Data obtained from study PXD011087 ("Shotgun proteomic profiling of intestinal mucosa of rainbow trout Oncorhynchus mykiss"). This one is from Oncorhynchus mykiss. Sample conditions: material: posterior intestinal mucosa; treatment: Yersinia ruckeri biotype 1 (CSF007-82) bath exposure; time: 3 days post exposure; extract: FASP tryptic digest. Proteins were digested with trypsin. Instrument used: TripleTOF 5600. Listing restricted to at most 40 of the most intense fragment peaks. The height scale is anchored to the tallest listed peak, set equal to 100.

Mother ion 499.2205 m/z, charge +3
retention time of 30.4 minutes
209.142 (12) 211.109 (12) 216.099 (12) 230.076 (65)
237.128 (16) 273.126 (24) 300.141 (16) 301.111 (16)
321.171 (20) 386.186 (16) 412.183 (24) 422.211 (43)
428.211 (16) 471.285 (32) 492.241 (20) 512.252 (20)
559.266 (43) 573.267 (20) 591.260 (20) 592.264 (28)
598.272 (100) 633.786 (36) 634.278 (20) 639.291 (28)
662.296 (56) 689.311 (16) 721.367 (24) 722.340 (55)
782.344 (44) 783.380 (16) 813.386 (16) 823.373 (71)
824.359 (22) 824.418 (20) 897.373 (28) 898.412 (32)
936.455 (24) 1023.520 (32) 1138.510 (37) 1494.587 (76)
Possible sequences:
- DGGAGDSLTYHSGMK (0.99)
Modifications: none; Error: -0.8 ppm; Share of listed intensity explained: 46%; Cleavages seen: 10 of 14; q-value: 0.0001; Measured neutral mass: 1494.640 Da
What each peak is: 230.076 = b3, 301.111 = b4, 422.211 = y4, 512.252 = y9(2+), 559.266 = y5, 598.272 = y11(2+), 633.786 = y12(2+), 662.296 = y13(2+), 722.340 = y6, 823.373 = y7, 936.455 = y8, 1138.510 = y10